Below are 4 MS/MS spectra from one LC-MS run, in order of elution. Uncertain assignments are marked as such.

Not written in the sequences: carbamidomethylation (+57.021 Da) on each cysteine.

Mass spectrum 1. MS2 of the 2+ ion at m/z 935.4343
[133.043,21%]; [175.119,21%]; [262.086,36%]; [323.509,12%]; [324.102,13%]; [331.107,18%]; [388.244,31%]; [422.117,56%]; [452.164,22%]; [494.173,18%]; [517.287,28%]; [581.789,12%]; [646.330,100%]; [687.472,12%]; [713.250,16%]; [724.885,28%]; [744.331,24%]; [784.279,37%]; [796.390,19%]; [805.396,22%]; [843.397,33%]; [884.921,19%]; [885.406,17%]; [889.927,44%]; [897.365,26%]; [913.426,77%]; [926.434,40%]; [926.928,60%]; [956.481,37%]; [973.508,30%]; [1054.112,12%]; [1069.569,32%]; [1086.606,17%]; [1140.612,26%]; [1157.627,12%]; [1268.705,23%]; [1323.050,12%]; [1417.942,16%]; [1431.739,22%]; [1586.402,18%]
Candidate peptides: {"TCCYQALLVDEERGR": "high"}
Modified residues: only the fixed ones
Precursor error: +1.7 ppm
Matched intensity: 72%
Bonds covered: 10 of 14
Fragment assignments: 175.119 [y1], 388.244 [y3], 517.287 [y4], 646.330 [y5], 973.508 [y8], 1086.606 [y9], 1157.627 [y10], 724.885 [y12++], 884.921 [y14++], 262.086 [b2], 422.117 [b3], 713.250 [b5], 784.279 [b6], 897.365 [b7], 744.331 [y6-NH3], 843.397 [y7-NH3], 956.481 [y8-NH3], 1069.569 [y9-NH3], 1140.612 [y10-NH3], 1431.739 [y12-NH3], 796.390 [y13-NH3++], 926.434 [precursor-H2O++], 926.928 [precursor-NH3++], 324.102 [internal CY], 452.164 [internal CYQ], 133.043 [Imm-C(cam)]

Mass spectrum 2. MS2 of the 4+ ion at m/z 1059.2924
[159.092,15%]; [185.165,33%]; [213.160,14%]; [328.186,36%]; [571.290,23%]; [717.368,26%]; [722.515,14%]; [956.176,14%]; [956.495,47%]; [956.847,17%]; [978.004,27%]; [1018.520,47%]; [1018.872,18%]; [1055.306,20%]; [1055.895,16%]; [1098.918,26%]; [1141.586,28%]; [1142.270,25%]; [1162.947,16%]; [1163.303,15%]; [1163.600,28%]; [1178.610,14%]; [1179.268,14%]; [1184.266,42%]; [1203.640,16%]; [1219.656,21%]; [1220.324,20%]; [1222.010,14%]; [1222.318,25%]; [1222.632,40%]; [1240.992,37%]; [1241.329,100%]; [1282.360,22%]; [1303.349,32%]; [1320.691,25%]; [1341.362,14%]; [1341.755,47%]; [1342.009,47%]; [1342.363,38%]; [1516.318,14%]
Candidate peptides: {"VLDWGLQEQLWPHM[Oxidation]EALRPRPSVYIPEFIAANQSAR": "fairly high"}
Modified residues: oxidation on M14
Precursor error: -4.2 ppm
Matched intensity: 39%
Bonds covered: 10 of 35
Fragment assignments: 717.368 [y7], 1203.640 [y11], 956.176 [y25+++], 1055.895 [y27+++], 1141.586 [y29+++], 1184.266 [y30+++], 1240.992 [y32+++], 1341.362 [y34+++], 213.160 [b2], 328.186 [b3], 571.290 [b5], 1516.318 [b25++], 185.165 [a2], 159.092 [Imm-W], 1241.329 [y32+++ isotope]

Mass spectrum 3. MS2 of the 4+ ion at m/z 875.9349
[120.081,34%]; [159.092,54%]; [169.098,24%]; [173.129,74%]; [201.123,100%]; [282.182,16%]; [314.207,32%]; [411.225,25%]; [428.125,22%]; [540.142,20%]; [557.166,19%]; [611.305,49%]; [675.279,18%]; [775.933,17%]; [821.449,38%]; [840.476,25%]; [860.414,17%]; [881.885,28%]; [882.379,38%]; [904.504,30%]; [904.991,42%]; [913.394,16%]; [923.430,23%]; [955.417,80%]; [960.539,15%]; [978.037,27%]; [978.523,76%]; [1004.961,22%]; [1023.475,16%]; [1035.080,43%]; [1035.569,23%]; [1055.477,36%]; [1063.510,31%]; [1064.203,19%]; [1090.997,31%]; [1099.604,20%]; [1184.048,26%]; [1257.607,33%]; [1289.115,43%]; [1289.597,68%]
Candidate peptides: {"SLLPALEAEPLWATVFGSQSHHEVTM[Oxidation]SYPMR": "low", "SLLPALEAEPLWATVFGSQSHHEVTMSYPM[Oxidation]R": "low"}
Positional isomers that this scan does not fully resolve.
Fragment assignments (first sequence): 881.885 [y15++], 955.417 [y16++], 1004.961 [y17++], 1055.477 [y18++], 1090.997 [y19++], 1289.115 [y22++], 201.123 [b2], 314.207 [b3], 1023.475 [y18-CH4SO++], 173.129 [a2], 169.098 [internal PA], 282.182 [internal LPA], 411.225 [internal PALE], 611.305 [internal PALEAE], 120.081 [Imm-F], 159.092 [Imm-W], 882.379 [y15++ isotope]

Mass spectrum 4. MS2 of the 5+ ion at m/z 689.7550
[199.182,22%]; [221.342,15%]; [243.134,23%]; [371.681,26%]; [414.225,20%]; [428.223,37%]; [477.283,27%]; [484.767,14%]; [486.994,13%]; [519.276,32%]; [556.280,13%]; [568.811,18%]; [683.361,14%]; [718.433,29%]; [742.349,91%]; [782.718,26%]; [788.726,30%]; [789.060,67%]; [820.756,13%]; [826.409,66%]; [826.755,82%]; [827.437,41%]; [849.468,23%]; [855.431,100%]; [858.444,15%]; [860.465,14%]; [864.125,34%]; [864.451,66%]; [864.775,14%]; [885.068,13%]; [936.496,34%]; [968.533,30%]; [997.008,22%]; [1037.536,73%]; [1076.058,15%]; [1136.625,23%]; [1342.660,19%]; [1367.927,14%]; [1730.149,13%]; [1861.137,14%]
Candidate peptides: {"GSRPSAEGLLLEELHVFEDSAAVTSMQISSKR": "fairly high"}
Modified residues: none
Precursor error: +0.9 ppm
Matched intensity: 74%
Bonds covered: 13 of 31
Fragment assignments: 477.283 [y4], 718.433 [y6], 849.468 [y7], 936.496 [y8], 1037.536 [y9], 519.276 [y9++], 1136.625 [y10], 568.811 [y10++], 683.361 [y13++], 997.008 [y18++], 788.726 [y21+++], 826.409 [y22+++], 864.125 [y23+++], 556.280 [b6], 742.349 [b8], 371.681 [b8++], 855.431 [b9], 428.223 [b9++], 968.533 [b10], 484.767 [b10++], 827.437 [a9], 243.134 [internal LE], 789.060 [y21+++ isotope], 864.451 [y23+++ isotope]

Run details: The sample was sourced from Homo sapiens. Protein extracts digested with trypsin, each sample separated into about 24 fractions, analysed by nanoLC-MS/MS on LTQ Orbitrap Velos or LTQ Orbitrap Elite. Enzyme: trypsin. Fragmented using HCD.